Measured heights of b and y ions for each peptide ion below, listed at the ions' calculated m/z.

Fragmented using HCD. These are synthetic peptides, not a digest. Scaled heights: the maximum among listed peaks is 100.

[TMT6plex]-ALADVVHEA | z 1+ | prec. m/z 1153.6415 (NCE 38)
* '301.207' '15' <b1>
* '356.156' '8' <y3>
* '414.291' '13' <b2>
* '455.225' '1' <y4>
* '485.328' '8' <b3>
* '600.355' '100' <b4>
* '699.424' '34' <b5>
* '798.492' '16' <b6>
* '935.551' '3' <b7>
* '1064.594' '1' <b8>

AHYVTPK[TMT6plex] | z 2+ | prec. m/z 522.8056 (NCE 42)
* '209.103' '100' <b2>
* '372.167' '48' <b3>
* '376.276' '40' <y1>
* '473.328' '87' <y2>
* '574.376' '22' <y3>
* '673.445' '13' <y4>
* '836.508' '12' <y5>

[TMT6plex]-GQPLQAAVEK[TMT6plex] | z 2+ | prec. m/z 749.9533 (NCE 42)
* '287.192' '80' <b1>
* '376.276' '49' <y1>
* '415.250' '100' <b2>
* '505.318' '27' <y2>
* '512.303' '9' <b3>
* '604.387' '17' <y3>
* '625.387' '16' <b4>
* '675.424' '16' <y4>
* '746.461' '17' <y5>
* '753.446' '20' <b5>
* '824.483' '14' <b6>
* '874.520' '8' <y6>
* '895.520' '12' <b7>
* '987.604' '3' <y7>
* '994.588' '4' <b8>
* '1084.656' '11' <y8>
* '1123.631' '2' <b9>

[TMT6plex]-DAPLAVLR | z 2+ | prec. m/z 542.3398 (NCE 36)
* '175.119' '95' <y1>
* '288.203' '7' <y2>
* '345.197' '52' <b1>
* '370.245' '6' <y7²⁺>
* '387.271' '4' <y3>
* '416.234' '36' <b2>
* '458.309' '4' <y4>
* '513.287' '8' <b3>
* '571.393' '3' <y5>
* '626.371' '41' <b4>
* '668.445' '31' <y6>
* '697.408' '100' <b5>
* '739.482' '84' <y7>
* '796.477' '52' <b6>
* '909.561' '14' <b7>

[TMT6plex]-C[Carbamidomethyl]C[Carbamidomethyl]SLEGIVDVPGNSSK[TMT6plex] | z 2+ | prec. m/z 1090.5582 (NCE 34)
* '376.276' '13' <y1>
* '390.201' '13' <b1>
* '463.308' '11' <y2>
* '550.232' '8' <b2>
* '550.340' '9' <y3>
* '637.264' '12' <b3>
* '664.383' '4' <y4>
* '721.404' '5' <y5>
* '750.348' '15' <b4>
* '818.457' '100' <y6>
* '879.390' '27' <b5>
* '917.525' '39' <y7>
* '936.412' '18' <b6>
* '1032.552' '13' <y8>
* '1049.496' '19' <b7>
* '1131.621' '11' <y9>
* '1148.564' '9' <b8>
* '1244.705' '1' <y10>
* '1263.591' '33' <b9>
* '1301.726' '7' <y11>
* '1362.660' '13' <b10>
* '1430.769' '2' <y12>